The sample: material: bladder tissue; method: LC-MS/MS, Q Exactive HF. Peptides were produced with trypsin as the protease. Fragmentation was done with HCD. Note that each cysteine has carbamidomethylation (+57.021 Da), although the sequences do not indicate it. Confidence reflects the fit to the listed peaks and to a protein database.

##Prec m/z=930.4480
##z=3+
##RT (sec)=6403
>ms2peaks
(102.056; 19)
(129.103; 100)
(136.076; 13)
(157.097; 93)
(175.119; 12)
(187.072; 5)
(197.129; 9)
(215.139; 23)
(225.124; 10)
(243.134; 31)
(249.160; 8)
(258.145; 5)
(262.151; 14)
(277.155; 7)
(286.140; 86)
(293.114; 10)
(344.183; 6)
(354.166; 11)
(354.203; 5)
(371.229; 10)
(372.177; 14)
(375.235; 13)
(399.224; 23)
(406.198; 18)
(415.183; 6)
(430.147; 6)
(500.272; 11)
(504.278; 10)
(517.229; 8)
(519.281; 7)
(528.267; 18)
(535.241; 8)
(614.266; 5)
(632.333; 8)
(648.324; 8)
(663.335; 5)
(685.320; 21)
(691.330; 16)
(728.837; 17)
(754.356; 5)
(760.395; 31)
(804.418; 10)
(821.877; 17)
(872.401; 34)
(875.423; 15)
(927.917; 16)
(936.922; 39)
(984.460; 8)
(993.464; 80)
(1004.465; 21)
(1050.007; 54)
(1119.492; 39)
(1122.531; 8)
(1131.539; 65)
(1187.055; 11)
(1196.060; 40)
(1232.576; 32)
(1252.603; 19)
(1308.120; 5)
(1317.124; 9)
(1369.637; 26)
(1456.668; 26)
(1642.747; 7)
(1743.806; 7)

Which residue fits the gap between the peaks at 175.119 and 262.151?
That is a gap of 87.032, so it matches serine (S) (residue mass 87.032).

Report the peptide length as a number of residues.
Peptide length = 23 residues.

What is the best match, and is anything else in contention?
1. GVELEYILETWSHLDEDQQELSR (confident)

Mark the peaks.
| m/z | ion |
|---|---|
| 102.056 | immonium E |
| 129.103 | a2 |
| 136.076 | immonium Y |
| 157.097 | b2 |
| 175.119 | y1 |
| 215.139 | internal EL-CO |
| 225.124 | internal EL-H2O |
| 243.134 | internal EL |
| 249.160 | internal YI-CO |
| 258.145 | a3 |
| 262.151 | y2 |
| 277.155 | internal YI |
| 286.140 | b3 |
| 293.114 | internal EY |
| 344.183 | internal LET |
| 354.166 | internal ELE-H2O |
| 371.229 | a4 |
| 372.177 | internal ELE |
| 375.235 | y3 |
| 399.224 | b4 |
| 406.198 | internal LEY |
| 500.272 | a5 |
| 504.278 | y4 |
| 519.281 | internal LEYI |
| 528.267 | b5 |
| 535.241 | internal ELEY |
| 632.333 | y5 |
| 663.335 | a6 |
| 685.320 | y11 2+ |
| 691.330 | b6 |
| 728.837 | y12 2+ |
| 760.395 | y6 |
| 804.418 | b7 |
| 821.877 | y13 2+ |
| 872.401 | y14 2+ |
| 875.423 | y7 |
| 927.917 | y15-H2O 2+ |
| 936.922 | y15 2+ |
| 984.460 | y16-H2O 2+ |
| 993.464 | y16 2+ |
| 1004.465 | y8 |
| 1050.007 | y17 2+ |
| 1119.492 | y9 |
| 1122.531 | y18-H2O 2+ |
| 1131.539 | y18 2+ |
| 1187.055 | y19-H2O 2+ |
| 1196.060 | y19 2+ |
| 1232.576 | y10 |
| 1252.603 | y20 2+ |
| 1308.120 | b22 2+ |
| 1317.124 | y21 2+ |
| 1369.637 | y11 |
| 1456.668 | y12 |
| 1642.747 | y13 |
| 1743.806 | y14 |

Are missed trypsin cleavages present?
None.

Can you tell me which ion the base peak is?
The ion at m/z 129.103 is a2, corresponding to the first 2 residues (GV), charge 1+, minus CO.

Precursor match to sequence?
The computed m/z is 930.4470; the error is therefore +1.1 ppm.